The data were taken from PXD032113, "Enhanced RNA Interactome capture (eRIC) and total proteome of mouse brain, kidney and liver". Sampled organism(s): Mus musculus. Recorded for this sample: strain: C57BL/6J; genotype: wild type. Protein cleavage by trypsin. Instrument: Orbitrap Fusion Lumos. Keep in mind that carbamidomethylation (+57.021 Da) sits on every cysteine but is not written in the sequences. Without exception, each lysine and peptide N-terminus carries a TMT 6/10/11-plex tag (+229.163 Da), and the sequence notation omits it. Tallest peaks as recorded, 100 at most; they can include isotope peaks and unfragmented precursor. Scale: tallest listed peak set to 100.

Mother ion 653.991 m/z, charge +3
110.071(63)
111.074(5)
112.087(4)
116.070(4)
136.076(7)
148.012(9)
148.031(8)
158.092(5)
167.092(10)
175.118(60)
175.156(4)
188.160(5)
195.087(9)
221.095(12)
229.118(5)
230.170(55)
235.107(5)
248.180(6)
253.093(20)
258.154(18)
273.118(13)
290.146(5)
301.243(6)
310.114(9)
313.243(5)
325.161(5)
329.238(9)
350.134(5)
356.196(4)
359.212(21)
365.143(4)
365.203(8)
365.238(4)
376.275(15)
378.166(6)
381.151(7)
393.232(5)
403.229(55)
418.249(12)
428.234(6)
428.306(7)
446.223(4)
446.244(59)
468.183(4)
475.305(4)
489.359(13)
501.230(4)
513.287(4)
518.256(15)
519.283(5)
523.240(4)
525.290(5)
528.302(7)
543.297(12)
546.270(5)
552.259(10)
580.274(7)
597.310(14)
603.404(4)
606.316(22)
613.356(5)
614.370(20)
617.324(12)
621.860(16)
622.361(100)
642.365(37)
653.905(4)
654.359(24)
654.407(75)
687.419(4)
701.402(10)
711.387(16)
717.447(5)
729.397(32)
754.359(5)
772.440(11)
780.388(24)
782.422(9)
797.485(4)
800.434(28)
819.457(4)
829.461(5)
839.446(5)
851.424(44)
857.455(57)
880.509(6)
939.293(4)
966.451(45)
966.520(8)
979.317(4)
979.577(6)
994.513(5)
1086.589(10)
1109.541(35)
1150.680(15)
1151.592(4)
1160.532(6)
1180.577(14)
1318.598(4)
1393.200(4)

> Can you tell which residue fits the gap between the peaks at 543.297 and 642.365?
Taking the difference yields 99.068, in agreement with valine (V), residue mass 99.068.

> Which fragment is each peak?
175.118 = y1; 290.146 = y2; 403.229 = y3; 518.256 = y4; 617.324 = y5; 780.388 = y6; 851.424 = y7; 966.451 = y8; 552.259 = y9^2; 1160.532 = y10; 1318.598 = y12; 359.212 = b1; 446.244 = b2; 543.297 = b3; 642.365 = b4; 729.397 = b5; 800.434 = b6; 857.455 = b7; 994.513 = b8; 1109.541 = b9; 1180.577 = b10; 158.092 = y1-NH3; 273.118 = y2-NH3; 501.230 = y4-NH3; 428.234 = b2-H2O; 525.290 = b3-H2O; 711.387 = b5-H2O; 782.422 = b6-H2O; 839.446 = b7-H2O; 546.270 = b9-H2O^2; 418.249 = a2; 614.370 = a4; 701.402 = a5; 772.440 = a6; 829.461 = a7; 966.520 = a8; 167.092 = GH-CO internal; 195.087 = GH internal; 229.118 = DL internal; 235.107 = AY internal; 253.093 = HD internal; 310.114 = GHD internal; 350.134 = DAY internal; 378.166 = YVD internal; 381.151 = AGHD internal; 110.071 = Imm-H; 112.087 = Imm-R-NH3; 136.076 = Imm-Y; 230.170 = cleaved tag; 111.074 = Imm-H 13C

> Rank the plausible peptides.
{"ESPVSAGHDAYVDLDR": "99%"}

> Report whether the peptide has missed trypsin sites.
Zero missed sites.